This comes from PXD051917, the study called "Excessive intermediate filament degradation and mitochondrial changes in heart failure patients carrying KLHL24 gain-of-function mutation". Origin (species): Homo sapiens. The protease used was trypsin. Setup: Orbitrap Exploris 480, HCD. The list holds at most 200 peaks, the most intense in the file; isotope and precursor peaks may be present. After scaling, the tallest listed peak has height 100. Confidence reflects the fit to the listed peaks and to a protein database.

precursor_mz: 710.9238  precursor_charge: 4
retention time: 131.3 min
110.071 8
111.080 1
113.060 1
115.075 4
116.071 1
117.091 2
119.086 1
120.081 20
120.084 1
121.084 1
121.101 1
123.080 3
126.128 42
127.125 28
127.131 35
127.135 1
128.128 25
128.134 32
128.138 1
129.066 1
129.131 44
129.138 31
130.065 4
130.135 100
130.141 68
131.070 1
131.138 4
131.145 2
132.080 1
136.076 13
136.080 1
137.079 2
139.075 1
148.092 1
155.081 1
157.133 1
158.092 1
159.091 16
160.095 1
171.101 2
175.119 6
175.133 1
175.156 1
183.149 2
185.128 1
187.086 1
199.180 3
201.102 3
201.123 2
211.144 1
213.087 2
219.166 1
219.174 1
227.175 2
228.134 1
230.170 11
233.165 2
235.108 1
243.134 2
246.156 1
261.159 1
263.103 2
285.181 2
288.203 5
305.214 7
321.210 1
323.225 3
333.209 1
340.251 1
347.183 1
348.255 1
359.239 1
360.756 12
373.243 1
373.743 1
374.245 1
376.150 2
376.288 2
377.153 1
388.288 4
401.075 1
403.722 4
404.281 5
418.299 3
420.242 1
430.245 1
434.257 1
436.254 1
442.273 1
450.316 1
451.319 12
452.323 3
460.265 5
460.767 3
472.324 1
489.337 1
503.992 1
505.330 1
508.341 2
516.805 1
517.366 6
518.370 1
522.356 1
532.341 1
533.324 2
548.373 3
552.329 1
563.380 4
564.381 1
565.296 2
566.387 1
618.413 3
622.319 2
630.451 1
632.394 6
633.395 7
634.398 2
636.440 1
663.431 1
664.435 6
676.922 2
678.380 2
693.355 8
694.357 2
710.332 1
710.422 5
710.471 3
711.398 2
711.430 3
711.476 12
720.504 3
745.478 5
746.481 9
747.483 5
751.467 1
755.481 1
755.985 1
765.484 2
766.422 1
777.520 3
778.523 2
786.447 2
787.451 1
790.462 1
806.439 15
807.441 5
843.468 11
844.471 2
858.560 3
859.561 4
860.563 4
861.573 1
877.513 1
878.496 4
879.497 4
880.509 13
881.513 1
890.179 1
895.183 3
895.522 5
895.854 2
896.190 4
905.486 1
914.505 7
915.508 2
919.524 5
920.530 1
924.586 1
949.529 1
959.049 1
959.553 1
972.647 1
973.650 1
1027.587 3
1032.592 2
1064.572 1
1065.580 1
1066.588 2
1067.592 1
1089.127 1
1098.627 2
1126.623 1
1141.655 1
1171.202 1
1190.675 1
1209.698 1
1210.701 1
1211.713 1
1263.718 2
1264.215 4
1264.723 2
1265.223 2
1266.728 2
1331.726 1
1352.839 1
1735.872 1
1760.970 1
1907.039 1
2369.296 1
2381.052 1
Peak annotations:
mz,ion
120.081,immonium F
121.084,immonium F isotope
126.128,reporter
127.125,reporter
127.131,reporter
127.135,reporter
128.128,reporter
128.134,reporter
128.138,reporter
129.131,reporter
129.138,reporter
130.135,reporter
130.141,reporter
131.138,reporter
131.145,reporter
136.076,immonium Y
137.079,immonium Y isotope
305.214,whole tag
360.756,y3^2+
374.245,int. LFL
376.288,a1
404.281,b1
451.319,y1
452.323,y1 isotope
503.992,y7^3+
517.366,b2
518.370,b2 isotope
636.440,a3
664.435,b3
720.504,y3
746.481,y7-H2O^2+
755.481,y7^2+
755.985,y7^2+ isotope
777.520,b4
778.523,b4 isotope
790.462,int. EDLK[+304.2071]
877.513,y9^2+
924.586,b5
959.049,y10^2+
959.553,y10^2+ isotope
1032.592,y11^2+
1089.127,y12^2+
1331.726,b8
Best hit: [+304.2071]-VLFLFYEDLK[+304.2071]EDIRK[+304.2071] (0.99)
Error: -0.3 ppm
Taxon: Homo sapiens
Order taken from the database: E7-D8, L9-D12, I13-R14
Probably co-isolated: [+304.2071]-MADAIILAIAGGQELLAR [z=3] - y1 175.119, y2 246.156, y3 359.239, y4 472.324, b3 622.319, b4 693.355, y7 786.447, b5 806.439, y8 843.468, y9 914.505, b6 919.524, y10 1027.587, y11 1098.627, y12 1211.713